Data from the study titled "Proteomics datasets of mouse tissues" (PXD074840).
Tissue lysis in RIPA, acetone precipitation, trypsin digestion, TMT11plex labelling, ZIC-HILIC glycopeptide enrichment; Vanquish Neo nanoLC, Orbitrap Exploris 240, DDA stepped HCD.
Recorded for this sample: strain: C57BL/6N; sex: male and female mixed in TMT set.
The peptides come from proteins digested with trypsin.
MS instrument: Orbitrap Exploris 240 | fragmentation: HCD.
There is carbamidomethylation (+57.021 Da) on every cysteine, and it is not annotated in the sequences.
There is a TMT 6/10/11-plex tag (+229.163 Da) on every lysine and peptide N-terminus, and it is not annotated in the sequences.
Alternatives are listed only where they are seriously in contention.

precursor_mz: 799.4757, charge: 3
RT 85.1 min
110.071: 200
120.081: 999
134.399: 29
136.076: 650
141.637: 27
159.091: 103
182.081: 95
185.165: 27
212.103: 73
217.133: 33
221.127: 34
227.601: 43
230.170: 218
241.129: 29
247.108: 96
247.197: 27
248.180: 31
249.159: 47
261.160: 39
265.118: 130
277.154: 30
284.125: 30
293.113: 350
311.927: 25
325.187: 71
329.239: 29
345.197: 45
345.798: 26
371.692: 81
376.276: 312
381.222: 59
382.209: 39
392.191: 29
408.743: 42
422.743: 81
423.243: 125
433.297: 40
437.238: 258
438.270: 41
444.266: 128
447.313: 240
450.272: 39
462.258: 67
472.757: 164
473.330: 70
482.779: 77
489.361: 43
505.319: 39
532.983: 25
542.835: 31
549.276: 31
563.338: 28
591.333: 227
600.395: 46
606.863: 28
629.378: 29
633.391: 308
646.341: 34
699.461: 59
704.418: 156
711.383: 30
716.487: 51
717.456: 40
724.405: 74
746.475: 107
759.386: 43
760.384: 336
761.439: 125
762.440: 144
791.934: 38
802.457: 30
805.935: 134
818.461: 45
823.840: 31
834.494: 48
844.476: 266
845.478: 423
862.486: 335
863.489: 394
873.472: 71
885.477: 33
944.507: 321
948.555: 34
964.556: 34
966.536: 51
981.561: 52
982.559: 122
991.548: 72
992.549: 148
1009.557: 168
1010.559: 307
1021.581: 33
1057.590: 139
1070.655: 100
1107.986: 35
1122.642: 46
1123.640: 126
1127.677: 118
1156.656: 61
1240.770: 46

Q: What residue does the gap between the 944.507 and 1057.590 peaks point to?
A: Gap of 113.083 observed, consistent with residue mass 113.084 for leucine or isoleucine (L/I).

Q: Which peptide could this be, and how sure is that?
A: MTPSNIAIVLGPNLLWAK
Assignment confidence: very strong

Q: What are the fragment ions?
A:
  159.091 immonium W
  230.170 intact tag
  325.187 int. PNL
  376.276 y(1)
  382.209 int. LGPN
  438.270 int. PNLL
  447.313 y(2)
  462.258 b(2)
  633.391 y(3)
  646.341 b(4)
  746.475 y(4)
  760.384 b(5)
  845.478 a(6)
  873.472 b(6)
  944.507 b(7)
  1057.590 b(8)
  1070.655 y(7)
  1127.677 y(8)
  1156.656 b(9)
  1240.770 y(9)

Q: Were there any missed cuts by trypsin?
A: No missed sites.